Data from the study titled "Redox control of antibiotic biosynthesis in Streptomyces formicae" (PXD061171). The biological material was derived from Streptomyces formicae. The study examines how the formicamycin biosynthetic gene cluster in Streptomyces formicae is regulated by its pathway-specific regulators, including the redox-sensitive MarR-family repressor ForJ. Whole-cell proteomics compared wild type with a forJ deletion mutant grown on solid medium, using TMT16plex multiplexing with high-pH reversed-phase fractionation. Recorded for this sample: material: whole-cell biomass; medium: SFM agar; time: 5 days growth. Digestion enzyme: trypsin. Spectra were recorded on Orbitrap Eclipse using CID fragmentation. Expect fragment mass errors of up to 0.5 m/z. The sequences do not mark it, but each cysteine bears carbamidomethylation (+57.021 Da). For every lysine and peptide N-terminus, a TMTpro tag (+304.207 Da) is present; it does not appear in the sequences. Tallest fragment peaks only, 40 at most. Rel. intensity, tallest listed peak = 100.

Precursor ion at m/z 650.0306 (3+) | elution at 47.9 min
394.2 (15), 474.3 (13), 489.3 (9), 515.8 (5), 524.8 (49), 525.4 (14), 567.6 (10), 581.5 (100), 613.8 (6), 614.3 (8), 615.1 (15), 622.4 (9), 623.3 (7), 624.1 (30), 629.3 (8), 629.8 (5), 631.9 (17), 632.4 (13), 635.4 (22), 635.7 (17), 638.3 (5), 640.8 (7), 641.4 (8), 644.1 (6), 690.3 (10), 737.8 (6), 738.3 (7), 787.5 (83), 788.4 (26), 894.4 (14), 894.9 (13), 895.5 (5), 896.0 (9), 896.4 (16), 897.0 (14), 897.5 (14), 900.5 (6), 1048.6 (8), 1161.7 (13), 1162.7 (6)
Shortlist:
1. RGTTVGTAIPSETTPR [good]
Theoretical neutral mass: 1947.0710 Da
Error: -0.5 ppm
Intensity explained: 54%
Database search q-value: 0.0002
Protein: ABC transporter ATP-binding protein (KY5_5019, A0A291QEU7)
Protein positions: 195-210
Precursor neutral mass: 1947.070 Da
Residues whose order the peaks leave open: R1-T4, V5-T7, S11-E12, T13-R16
Marked peaks: 474.3 y4 | 690.3 y6 | 787.5 y7 | 394.2 y7^2 | 900.5 y8 | 615.1 y12^2 | 489.3 b7^2 | 1048.6 b8 | 524.8 b8^2 | 1161.7 b9 | 581.5 b9^2 | 629.8 b10^2 | 738.3 b12^2 | 515.8 b8-18^2 | 644.1 precursor-18^3 | 1162.7 b9 M+1